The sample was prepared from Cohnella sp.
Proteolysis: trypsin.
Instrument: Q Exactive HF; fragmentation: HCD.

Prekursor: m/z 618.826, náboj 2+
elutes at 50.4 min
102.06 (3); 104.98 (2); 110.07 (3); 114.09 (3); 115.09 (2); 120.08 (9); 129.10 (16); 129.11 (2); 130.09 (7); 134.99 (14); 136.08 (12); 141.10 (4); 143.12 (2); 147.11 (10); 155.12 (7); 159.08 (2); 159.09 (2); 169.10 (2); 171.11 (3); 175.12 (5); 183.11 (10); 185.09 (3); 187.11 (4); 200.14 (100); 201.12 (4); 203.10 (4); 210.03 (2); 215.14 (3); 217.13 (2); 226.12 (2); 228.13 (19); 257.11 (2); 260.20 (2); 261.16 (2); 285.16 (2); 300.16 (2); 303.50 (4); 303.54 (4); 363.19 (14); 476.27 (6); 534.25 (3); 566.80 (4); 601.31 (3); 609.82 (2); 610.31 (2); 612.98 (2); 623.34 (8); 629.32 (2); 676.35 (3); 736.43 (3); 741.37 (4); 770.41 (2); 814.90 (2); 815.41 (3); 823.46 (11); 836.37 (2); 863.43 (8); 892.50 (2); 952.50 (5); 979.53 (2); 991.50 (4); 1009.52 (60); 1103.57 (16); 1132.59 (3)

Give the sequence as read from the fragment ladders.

Neutral mass 1235.637 Da (precursor m/z 618.826, 2+).

Beginning at water plus a proton (19.018), read the y ions from the C-terminus:
y1 147.11: +128.09 = K
y3 363.19: +216.08 = a gap that could be D + T, or E + S
y4 476.27: +113.08 = L/I
y5 623.34: +147.07 = F
y6 736.43: +113.09 = L/I
y7 823.46: +87.03 = S
y8 952.50: +129.04 = E
y9 1009.52: +57.02 = G
Last y ion to whole peptide (MH+): 227.12 = a gap that could be A + R, or L/I + N, or Q + V

b series, reading in from the N-terminus, initial value a proton (1.007):
b2 228.13: +227.12 = a gap that could be A + R, or L/I + N, or Q + V
b3 285.16: +57.03 = G

So far the sequence reads {227.12}GESLFL{216.08}K, with masses in place of the unread parts. Any L could be I.

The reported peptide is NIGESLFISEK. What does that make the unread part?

227.12 Da is NI, whose residues add up to 227.127.
216.08 Da is SE, whose residues add up to 216.075.
Whole peptide: calculated 1235.640 Da, measured 1235.637.

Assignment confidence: 99%
Assignments: 147.11 [y(1)+]; 363.19 [y(3)+]; 476.27 [y(4)+]; 623.34 [y(5)+]; 736.43 [y(6)+]; 823.46 [y(7)+]; 952.50 [y(8)+]; 1009.52 [y(9)+]; 228.13 [b(2)+]; 285.16 [b(3)+]; 129.10 [y(1)-H2O+]; 130.09 [y(1)-NH3+]; 200.14 [a(2)+]; 609.82 [p-H2O++]; 610.31 [p-NH3++]; 143.12 [IG-CO internal]; 171.11 [IG internal]; 183.11 [SL-H2O internal]; 201.12 [SL internal]; 261.16 [LF internal]; 300.16 [IGE internal]; 102.06 [immonium E]; 120.08 [immonium F]